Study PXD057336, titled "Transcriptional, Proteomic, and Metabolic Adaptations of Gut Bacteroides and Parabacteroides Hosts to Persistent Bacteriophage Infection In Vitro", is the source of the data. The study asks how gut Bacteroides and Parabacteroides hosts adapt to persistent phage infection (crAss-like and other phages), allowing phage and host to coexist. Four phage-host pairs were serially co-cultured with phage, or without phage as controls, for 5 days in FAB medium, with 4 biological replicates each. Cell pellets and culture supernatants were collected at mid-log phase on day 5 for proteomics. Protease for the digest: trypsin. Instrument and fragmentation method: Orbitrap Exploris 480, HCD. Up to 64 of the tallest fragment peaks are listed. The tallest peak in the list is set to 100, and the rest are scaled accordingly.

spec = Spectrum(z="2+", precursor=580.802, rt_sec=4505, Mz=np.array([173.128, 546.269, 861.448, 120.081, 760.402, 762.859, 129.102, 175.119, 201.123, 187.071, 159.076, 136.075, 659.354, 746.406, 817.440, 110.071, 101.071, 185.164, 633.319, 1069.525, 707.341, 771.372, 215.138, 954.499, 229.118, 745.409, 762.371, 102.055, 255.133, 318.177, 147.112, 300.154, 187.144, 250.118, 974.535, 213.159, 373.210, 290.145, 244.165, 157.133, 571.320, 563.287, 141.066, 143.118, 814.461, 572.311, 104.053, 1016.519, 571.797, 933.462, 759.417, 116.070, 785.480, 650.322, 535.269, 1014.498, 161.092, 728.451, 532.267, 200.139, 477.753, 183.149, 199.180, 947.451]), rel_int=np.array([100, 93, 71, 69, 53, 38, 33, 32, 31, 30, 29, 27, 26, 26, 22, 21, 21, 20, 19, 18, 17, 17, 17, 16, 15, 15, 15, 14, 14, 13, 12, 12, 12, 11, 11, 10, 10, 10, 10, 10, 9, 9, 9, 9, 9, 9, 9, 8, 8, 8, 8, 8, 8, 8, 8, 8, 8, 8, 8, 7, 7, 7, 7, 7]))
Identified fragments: {"147.112": "y1 +K", "318.177": "y4 +GGG", "546.269": "y6 +PM", "659.354": "y7 +L", "760.402": "y8 +T", "861.448": "y9 +T", "974.535": "y10 +L", "187.071": "b2 +N[+0.9840]A", "300.154": "b3 +L", "1014.498": "b11", "129.102": "y1-H2O", "159.076": "a2", "571.797": "prec-H2O++", "104.053": "M immonium"}
Leading candidate: N[+0.9840]ALTTLPMGGGK - probable
Calculated mass: 1159.5907 Da
Intensity explained: 33%
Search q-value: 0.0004